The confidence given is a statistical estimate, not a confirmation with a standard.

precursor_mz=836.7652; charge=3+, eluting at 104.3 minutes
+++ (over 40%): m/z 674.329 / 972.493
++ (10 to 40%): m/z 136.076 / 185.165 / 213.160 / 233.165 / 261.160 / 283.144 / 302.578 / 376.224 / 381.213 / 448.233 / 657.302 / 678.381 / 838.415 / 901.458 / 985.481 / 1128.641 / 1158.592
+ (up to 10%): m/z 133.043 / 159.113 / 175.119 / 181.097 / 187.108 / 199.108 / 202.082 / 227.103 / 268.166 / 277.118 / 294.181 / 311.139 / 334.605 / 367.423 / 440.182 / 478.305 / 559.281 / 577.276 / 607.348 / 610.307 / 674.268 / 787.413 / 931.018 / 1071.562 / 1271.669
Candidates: {"VLYFESVSNPTLSVANIPELC(cam)R": "99%"}
Mods: carbamidomethylation on C21 | Calculated mass: 2507.2730 Da | Precursor mass error: +0.3 ppm | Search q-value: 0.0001 | Protein match: Methionine gamma-lyase (KK1_007257, A0A151U5H1) | Location: 130-151 | Taxon: Cajanus cajan | Measured neutral mass: 2507.274 Da
Peak labels: 133.043 -> immonium C(cam), 136.076 -> immonium Y, 159.113 -> internal SV-28, 175.119 -> y1, 181.097 -> internal PT-18, 185.165 -> a2, 187.108 -> internal SV, 199.108 -> internal PT, 202.082 -> internal SN, 213.160 -> b2, 227.103 -> internal PE, 277.118 -> internal FE, 283.144 -> internal YF-28, 311.139 -> internal YF, 376.224 -> b3, 440.182 -> internal YFE, 448.233 -> y3, 577.276 -> y4, 657.302 -> y5-17, 674.329 -> y5, 787.413 -> y6, 901.458 -> y7, 972.493 -> y8, 1071.562 -> y9, 1158.592 -> y10, 1271.669 -> y11

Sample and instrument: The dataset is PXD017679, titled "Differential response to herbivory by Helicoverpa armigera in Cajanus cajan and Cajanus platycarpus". Sample species: Cajanus cajan. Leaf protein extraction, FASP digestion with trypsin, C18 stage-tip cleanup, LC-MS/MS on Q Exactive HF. Digest: trypsin. The mass spectrometer used for acquisition was Q Exactive HF.